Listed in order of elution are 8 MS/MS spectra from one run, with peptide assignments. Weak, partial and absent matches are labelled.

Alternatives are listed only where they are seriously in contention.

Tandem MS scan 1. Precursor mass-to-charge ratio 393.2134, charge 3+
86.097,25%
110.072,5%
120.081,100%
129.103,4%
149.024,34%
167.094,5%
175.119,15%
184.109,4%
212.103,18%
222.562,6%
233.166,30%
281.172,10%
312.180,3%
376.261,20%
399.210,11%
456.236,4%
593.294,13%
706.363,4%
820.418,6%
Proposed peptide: FLPNLH(cam)SHR - 70% or none of these - 30%
Annotation:
mz,ion
86.097,L/I immonium
110.072,H immonium
120.081,F immonium
175.119,y1+
184.109,PN-CO internal
212.103,PN internal
233.166,a2+
312.180,y2+
399.210,y3+
593.294,y4+
820.418,y6+

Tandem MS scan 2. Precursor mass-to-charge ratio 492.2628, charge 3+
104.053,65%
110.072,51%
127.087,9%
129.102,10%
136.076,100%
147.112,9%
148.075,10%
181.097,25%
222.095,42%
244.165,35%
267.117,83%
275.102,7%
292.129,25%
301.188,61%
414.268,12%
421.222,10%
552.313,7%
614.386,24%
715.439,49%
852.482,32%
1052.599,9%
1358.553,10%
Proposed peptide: MYQSLHTTVIGPK - 99%
Protein: GTP pyrophosphokinase (relA, O54408) | Specificity: one end was not made by the enzyme
Annotation:
mz,ion
104.053,M immonium
110.072,H immonium
129.102,y1-H2O+
136.076,Y immonium
147.112,y1+
244.165,y2+
267.117,a2+
292.129,YQ internal
301.188,y3+
414.268,y4+
614.386,y6+
715.439,y7+
852.482,y8+
1052.599,y10+

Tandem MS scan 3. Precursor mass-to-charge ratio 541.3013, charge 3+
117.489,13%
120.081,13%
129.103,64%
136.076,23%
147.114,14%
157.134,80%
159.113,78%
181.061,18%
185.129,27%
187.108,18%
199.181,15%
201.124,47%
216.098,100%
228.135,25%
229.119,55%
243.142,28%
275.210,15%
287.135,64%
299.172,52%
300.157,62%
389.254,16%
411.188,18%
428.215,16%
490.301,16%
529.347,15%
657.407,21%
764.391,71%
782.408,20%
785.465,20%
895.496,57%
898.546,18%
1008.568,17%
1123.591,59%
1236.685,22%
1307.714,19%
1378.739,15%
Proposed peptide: VSQALDILT(fo)YTNKK - 85% or none of these - 15%
Annotation:
mz,ion
129.103,y1-H2O+
136.076,Y immonium
147.114,y1+
159.113,a2+
187.108,b2+
275.210,y2+
287.135,SQA internal
300.157,ALD internal
389.254,y3+
428.215,QALD internal
490.301,y4+
764.391,y6-H2O+
782.408,y6+
895.496,y7+
1008.568,y8+
1123.591,y9+
1236.685,y10+
1307.714,y11+

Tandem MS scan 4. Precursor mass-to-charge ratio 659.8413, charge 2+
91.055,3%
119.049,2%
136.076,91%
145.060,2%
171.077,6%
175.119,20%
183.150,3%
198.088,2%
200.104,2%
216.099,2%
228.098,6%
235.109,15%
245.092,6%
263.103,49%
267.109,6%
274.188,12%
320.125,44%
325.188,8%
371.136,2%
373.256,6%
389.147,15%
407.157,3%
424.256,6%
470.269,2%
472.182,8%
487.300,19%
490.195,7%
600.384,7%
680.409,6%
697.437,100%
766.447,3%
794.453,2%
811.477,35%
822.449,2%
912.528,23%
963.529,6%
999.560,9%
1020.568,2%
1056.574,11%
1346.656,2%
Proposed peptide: (fo)-AYGSTNPINVVR - 90%
Annotation:
mz,ion
136.076,Y immonium
145.060,GS internal
175.119,y1+
198.088,TN-H2O internal
216.099,TN internal
235.109,a2+
245.092,b2-H2O+
263.103,b2+
274.188,y2+
320.125,b3+
325.188,NPI internal
373.256,y3+
389.147,b4-H2O+
407.157,b4+
424.256,PINV internal
470.269,y4-NH3+
487.300,y4+
490.195,b5-H2O+
600.384,y5+
680.409,y6-NH3+
697.437,y6+
794.453,y7-NH3+
811.477,y7+
912.528,y8+
999.560,y9+
1056.574,y10+

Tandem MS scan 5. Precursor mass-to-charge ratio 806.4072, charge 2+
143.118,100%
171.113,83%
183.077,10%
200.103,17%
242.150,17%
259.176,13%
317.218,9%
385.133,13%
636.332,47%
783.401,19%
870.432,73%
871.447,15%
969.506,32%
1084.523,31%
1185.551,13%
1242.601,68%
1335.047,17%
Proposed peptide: GLAQGTDVSFGS(fo)FGLK - 85% or none of these - 15%
Annotation:
mz,ion
143.118,a2+
171.113,b2+
200.103,AQ internal
242.150,b3+
317.218,y3+
636.332,y6+
783.401,y7+
870.432,y8+
969.506,y9+
1084.523,y10+
1242.601,y12+

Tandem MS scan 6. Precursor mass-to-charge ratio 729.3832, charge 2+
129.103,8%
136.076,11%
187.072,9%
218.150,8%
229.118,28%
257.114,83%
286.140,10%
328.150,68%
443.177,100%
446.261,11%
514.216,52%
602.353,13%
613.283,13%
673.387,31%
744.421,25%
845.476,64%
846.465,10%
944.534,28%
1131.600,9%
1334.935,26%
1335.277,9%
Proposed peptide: (fo)-DIADAVTAAGVEVAK - 90%
Annotation:
mz,ion
129.103,y1-H2O+
187.072,AD internal
218.150,y2+
229.118,a2+
257.114,b2+
286.140,DAV internal
328.150,b3+
443.177,b4+
446.261,y4+
514.216,b5+
602.353,y6+
613.283,b6+
673.387,y7+
744.421,y8+
845.476,y9+
944.534,y10+

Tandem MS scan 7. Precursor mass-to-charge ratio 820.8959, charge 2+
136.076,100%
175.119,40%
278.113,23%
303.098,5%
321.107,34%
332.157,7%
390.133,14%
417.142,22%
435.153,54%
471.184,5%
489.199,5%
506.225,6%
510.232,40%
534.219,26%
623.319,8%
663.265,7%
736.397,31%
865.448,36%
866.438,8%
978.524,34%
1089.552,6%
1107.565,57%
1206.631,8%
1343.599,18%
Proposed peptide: (fo)-EYNVEIEILGYDR - 85% or none of these - 15%
Protein: GTP pyrophosphokinase (relA, O54408)
Annotation:
mz,ion
136.076,Y immonium
175.119,y1+
278.113,YN internal
303.098,b2-H2O+
321.107,b2+
417.142,b3-H2O+
435.153,b3+
506.225,a4+
510.232,y4+
534.219,b4+
623.319,y5+
663.265,b5+
736.397,y6+
865.448,y7+
978.524,y8+
1089.552,y9-H2O+
1107.565,y9+
1206.631,y10+

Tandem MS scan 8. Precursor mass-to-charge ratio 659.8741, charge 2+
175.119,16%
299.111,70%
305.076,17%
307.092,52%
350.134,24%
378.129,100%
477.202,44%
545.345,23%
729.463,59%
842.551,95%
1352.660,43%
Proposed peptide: (fo)-YDAVIALGTVIR - 90%
Annotation:
mz,ion
175.119,y1+
307.092,b2+
350.134,a3+
378.129,b3+
477.202,b4+
545.345,y5+
729.463,y7+
842.551,y8+

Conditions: Proteins were cut into peptides with trypsin. Fragmentation technique: HCD.